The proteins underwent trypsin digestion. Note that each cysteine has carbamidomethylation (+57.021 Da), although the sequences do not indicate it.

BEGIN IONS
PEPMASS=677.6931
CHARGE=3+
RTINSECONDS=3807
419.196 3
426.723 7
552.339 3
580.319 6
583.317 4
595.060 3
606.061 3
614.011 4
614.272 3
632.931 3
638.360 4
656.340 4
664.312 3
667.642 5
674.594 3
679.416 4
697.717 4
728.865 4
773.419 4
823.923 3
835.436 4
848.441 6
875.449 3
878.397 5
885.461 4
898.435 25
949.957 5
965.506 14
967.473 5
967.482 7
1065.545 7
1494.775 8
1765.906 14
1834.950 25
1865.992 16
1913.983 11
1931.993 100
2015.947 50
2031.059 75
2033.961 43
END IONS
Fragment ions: 638.360 is internal-PAAERI; 773.419 is y_14-H2O++; 835.436 is b_8-NH3; 848.441 is b_16++; 1834.950 is y_17; 1865.992 is b_18; 1913.983 is y_18-H2O; 1931.993 is y_18
Candidate: VPAAERIDVDETGKITGLF
Est. probability: 0.60